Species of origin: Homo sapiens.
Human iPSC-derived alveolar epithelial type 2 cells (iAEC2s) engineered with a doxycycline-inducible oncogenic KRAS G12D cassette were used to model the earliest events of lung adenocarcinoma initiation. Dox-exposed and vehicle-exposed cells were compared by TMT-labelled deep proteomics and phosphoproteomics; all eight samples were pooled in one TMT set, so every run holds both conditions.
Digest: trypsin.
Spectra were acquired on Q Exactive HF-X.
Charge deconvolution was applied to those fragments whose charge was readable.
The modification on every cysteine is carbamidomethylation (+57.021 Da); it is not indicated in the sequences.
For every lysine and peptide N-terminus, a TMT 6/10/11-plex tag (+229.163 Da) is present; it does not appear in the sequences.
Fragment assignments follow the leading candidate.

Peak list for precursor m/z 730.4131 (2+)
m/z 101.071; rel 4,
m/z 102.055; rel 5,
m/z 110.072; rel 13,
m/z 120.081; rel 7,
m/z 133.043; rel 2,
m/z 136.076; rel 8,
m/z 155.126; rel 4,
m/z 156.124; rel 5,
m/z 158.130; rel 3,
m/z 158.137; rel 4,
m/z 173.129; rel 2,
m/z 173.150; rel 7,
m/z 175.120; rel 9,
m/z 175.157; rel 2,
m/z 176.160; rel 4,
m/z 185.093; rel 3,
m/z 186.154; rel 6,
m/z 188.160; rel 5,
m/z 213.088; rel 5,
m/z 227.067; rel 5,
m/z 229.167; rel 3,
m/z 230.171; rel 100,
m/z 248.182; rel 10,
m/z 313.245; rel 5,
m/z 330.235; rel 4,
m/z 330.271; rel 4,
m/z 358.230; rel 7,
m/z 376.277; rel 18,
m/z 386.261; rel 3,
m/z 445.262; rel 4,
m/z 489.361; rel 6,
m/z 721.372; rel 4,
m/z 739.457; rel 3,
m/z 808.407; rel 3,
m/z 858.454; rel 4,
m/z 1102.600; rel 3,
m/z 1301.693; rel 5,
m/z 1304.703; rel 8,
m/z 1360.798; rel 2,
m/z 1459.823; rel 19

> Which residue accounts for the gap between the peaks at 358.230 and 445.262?
The observed gap, 87.032, agrees with the residue mass of serine (S), 87.032.

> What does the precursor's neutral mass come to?
1458.812 Da. Working: subtract the proton mass 1.00728 from the m/z, then multiply by 2.

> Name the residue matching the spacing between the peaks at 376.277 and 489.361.
A gap of 113.084 fits leucine or isoleucine (L/I), residue mass 113.084.

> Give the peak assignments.
376.277: y1; 489.361: y2; 739.457: y4; 1102.600: y7; 358.230: b1; 445.262: b2; 721.372: b4; 808.407: b5; 330.235: a1; 1459.823: parent; 101.071: imm(Q); 102.055: imm(E); 120.081: imm(F); 136.076: imm(Y); 230.171: cleaved tag

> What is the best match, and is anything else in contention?
  QSFESYLK	firm